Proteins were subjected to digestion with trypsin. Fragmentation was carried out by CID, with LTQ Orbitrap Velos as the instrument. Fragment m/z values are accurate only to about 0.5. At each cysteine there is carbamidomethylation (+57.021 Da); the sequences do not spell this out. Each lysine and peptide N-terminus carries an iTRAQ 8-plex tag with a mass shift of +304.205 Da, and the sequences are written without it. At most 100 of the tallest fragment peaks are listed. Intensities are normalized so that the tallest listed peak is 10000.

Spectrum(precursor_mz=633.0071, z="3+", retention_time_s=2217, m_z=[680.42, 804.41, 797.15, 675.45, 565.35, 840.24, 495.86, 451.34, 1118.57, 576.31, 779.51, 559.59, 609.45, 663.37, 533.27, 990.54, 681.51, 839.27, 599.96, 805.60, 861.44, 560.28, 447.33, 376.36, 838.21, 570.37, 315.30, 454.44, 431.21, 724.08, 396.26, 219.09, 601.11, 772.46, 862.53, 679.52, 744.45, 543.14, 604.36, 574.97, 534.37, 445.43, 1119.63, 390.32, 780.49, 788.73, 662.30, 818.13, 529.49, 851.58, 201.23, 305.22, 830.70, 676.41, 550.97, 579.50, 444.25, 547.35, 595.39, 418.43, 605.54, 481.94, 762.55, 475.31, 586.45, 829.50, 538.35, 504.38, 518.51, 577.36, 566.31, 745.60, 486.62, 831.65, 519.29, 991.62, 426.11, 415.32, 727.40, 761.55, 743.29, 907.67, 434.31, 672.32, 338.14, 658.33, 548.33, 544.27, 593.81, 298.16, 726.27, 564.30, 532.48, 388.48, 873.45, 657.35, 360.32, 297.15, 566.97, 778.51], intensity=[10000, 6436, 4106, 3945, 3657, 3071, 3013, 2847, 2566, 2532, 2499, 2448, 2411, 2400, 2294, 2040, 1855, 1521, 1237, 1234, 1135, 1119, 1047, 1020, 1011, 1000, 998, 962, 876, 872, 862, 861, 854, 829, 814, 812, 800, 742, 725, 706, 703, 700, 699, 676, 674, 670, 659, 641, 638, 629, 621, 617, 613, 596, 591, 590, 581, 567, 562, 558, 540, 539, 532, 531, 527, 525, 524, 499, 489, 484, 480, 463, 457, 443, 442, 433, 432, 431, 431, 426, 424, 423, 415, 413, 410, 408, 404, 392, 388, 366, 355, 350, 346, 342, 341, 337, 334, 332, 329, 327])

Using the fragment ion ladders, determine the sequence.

Charge 3+ and m/z 633.0071 put the neutral mass of the precursor at 1895.999 Da.

y series, read from the C-terminus, beginning at water plus a proton (19.018):
y1 451.34: +432.32 = K(+304.21)
y2 565.35: +114.01 = N
y3 680.42: +115.07 = D
y4 779.51: +99.09 = V
From the final y ion to the whole peptide (MH+): 1117.50 = a gap, not read here

From a start of one proton (1.007), the b ions read from the N-terminal end:
b1 376.36: +375.35 = A with the terminal +304.21
b2 447.33: +70.97 = A
b3 576.31: +128.98 = E
b4 675.45: +99.14 = V
b5 804.41: +128.96 = E
b6 861.44: +57.03 = G
b7 990.54: +129.10 = E
b8 1118.57: +128.03 = Q

Record: peptide AAEVEGEQVDNK, matched; mass 1896.005 Da, calculated.

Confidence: very strong
Peak assignments:
y1	451.34
y2	565.35
y3	680.42
y4	779.51
y5^2+	454.44
b1	376.36
b2	447.33
b3	576.31
b4	675.45
b5	804.41
b6	861.44
b6^2+	431.21
b7	990.54
b7^2+	495.86
b8	1118.57
b8^2+	560.28
b9^2+	609.45
b11^2+	724.08
y1-NH3	434.31
y3-NH3	663.37
y2 isotope	566.31
b3 isotope	577.36
b4 isotope	676.41
y3 isotope	681.51
y4 isotope	780.49
b5 isotope	805.60
b7 isotope	991.62
b8 isotope	1119.63